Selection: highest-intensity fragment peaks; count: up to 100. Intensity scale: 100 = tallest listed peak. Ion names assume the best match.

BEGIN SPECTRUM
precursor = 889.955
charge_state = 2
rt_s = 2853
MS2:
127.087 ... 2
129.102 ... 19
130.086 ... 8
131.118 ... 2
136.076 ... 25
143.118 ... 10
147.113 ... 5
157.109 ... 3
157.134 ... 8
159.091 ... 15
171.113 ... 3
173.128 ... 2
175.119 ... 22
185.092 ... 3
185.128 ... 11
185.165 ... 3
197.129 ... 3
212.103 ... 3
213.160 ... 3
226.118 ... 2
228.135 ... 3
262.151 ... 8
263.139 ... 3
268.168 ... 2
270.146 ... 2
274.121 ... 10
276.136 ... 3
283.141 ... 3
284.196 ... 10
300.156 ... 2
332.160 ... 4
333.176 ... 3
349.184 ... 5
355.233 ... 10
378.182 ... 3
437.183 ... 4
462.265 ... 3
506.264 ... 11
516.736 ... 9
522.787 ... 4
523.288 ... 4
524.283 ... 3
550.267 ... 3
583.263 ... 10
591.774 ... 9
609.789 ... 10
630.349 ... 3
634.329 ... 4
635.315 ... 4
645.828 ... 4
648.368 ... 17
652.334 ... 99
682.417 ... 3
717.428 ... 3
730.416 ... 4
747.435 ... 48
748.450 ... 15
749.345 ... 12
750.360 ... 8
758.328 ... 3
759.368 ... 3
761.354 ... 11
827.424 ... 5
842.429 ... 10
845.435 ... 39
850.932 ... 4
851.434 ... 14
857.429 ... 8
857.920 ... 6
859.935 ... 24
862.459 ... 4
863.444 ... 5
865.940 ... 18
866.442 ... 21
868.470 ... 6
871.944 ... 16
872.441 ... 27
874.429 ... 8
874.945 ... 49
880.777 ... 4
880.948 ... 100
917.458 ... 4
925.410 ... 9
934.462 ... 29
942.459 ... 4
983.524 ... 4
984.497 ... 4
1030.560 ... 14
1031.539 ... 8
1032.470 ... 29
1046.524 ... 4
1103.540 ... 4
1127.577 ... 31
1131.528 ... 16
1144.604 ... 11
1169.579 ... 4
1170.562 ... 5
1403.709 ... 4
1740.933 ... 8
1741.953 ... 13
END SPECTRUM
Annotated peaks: 175.119 y1 +R, 262.151 y2 +S, 349.184 y3 +S, 462.265 y4 +I, 648.368 y6 +SV, 747.435 y7 +V, 862.459 y8 +D, 1030.560 y10 +PA, 1144.604 y11 +N, 185.128 b2 +AI, 284.196 b3 +V, 355.233 b4 +A, 635.315 b6 +IE(+37.95), 749.345 b7 +N, 917.458 b9 +PA, 1032.470 b10 +D, 1131.528 b11 +V, 157.109 y1-H2O, 332.160 y3-NH3, 630.349 y6-H2O, 730.416 y7-NH3, 845.435 y8-NH3, 1127.577 y11-NH3, 157.134 a2, 1103.540 a11, 880.948 precursor-H2O²⁺, 283.141 internal-NPA
Sequence: AIVAIENPADVSVISSR, carrying a calcium ion in place of two protons (+37.947 Da) at an undetermined site, probability 90%
Measured neutral mass: 1777.895 Da

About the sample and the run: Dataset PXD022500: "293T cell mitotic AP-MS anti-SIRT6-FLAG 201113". Sample origin: Homo sapiens. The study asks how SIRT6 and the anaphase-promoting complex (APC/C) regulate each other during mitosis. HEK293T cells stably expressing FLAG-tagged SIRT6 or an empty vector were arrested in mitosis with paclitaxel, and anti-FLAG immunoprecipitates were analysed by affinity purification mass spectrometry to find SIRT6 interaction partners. Conditions of this sample: strain: HEK293T; material: cells; treatment: paclitaxel (mitotic arrest); time: mitosis; medium: DMEM with 10% fetal bovine serum; extract: anti-FLAG immunoprecipitation, in-gel digest. Peptides were generated by digestion with trypsin. The instrument was Q Exactive HF, and the fragmentation method was HCD.